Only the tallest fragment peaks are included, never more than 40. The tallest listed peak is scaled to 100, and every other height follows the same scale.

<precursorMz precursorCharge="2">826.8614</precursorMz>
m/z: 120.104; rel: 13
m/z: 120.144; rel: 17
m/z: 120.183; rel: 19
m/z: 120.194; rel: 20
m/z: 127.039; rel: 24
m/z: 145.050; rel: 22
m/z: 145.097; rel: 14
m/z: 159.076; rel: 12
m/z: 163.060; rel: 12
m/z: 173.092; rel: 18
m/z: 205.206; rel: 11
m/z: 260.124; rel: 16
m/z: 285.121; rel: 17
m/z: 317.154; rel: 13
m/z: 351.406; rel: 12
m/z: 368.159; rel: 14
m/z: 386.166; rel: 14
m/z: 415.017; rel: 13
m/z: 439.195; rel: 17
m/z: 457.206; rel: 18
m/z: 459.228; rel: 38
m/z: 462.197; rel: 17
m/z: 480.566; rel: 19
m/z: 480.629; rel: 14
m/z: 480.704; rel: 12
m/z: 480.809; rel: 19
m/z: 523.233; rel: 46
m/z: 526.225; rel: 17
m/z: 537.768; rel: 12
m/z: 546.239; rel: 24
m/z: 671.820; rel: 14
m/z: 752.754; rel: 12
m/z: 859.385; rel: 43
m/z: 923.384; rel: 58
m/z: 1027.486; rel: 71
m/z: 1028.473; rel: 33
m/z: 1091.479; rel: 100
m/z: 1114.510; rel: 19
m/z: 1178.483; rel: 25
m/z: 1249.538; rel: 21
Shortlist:
1. TASGSASPAPTSN(deam)GGM(ox)SR, probability 85%
Modifications: deamidation on N13 and oxidation on M16 | Monoisotopic mass: 1651.7108 Da | Mass error: -1.5 ppm | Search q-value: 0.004 | Protein: Short stop, isoform H (shot, A1Z9J3) | Location: 8726-8743 | Species: Drosophila melanogaster | Observed mass: 1651.708 Da
Assigned peaks:
145.097  a2
173.092  b2
260.124  b3
386.166  b5-H2O
457.206  b6-H2O
459.228  y5-CH4SO
462.197  y9++
523.233  y5
546.239  y11++
859.385  y9-CH4SO
923.384  y9
1091.479  y11
1114.510  y12-CH4SO
1249.538  y13

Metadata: The sample under study is from Drosophila melanogaster. The peptides result from digestion with trypsin. For these measurements the instrument was Q Exactive and fragmentation was done by HCD.